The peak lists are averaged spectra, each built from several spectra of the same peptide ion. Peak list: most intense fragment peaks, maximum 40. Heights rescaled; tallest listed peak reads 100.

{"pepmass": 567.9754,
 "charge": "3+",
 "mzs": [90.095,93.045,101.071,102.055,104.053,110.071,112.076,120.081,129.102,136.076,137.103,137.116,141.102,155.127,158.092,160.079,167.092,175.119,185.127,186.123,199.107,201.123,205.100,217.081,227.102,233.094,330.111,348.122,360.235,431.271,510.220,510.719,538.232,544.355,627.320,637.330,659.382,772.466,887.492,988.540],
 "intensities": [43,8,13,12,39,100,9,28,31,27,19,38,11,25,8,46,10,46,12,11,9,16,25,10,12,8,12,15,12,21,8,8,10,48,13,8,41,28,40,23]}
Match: MSVIK[Label:13C(6)15N(2)]M[Oxidation]TDLDLAGKR, probability 50%; M[Oxidation]SVIK[Label:13C(6)15N(2)]MTDLDLAGKR, probability 45%
Identified fragments under the best match:
- 175.12: y1
- 360.24: y3
- 431.27: y4
- 544.36: y5
- 659.38: y6
- 772.47: y7
- 887.49: y8
- 988.54: y9
- 158.09: y1-NH3
- 627.32: b11-H2O++
- 104.05: Imm-M

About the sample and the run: organism=Escherichia coli. Fragmentation was carried out by HCD.